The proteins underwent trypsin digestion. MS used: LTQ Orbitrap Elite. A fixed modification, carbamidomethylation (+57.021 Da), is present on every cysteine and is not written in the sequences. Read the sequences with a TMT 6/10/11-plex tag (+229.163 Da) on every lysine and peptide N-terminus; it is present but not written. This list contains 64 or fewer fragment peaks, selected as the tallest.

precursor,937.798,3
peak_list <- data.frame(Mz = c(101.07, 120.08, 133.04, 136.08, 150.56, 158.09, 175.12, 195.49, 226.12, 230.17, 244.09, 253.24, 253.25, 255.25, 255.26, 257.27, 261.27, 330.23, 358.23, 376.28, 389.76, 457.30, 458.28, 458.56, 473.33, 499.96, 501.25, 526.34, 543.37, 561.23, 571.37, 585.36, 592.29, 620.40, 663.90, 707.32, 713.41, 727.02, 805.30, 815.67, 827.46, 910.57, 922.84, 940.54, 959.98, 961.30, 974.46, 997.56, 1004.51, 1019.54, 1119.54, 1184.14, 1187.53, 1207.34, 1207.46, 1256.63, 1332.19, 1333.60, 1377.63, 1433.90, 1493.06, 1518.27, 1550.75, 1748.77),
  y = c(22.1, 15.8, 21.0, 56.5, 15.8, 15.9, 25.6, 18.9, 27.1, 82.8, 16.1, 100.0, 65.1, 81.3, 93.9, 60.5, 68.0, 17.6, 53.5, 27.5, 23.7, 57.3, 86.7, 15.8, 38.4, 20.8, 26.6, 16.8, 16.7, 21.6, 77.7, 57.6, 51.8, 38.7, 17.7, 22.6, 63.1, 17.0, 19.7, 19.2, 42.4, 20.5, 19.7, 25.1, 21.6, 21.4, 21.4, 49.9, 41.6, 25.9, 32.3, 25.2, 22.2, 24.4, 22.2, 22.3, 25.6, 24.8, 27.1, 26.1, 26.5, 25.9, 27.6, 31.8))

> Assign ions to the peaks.
y1 +R 175.12
y5 592.29
y6 +D 707.32
y9 +ALI 1004.51
y10 +D 1119.54
b1 +Q 358.23
b2 +V 457.30
b3 +Q 585.36
b4 +Q 713.41
b5 +N 827.46
b6 +L 940.54
b7 +G 997.56
y1-NH3 158.09
a1 330.23
immonium Q 101.07
immonium F 120.08
immonium C(cam) 133.04
immonium Y 136.08
intact tag 230.17

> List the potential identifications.
QVQQNLGYCPQFDALIDQMTGR
Certainty: high, 99%

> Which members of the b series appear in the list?
b1, b2, b3, b4, b5, b6 and b7.

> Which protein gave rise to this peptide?
ATP-binding cassette, subfamily A (ABC1), member 3 (MGAL_10B056022, A0A8B6BL19), residues 1504 to 1525.

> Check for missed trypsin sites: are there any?
No missed sites.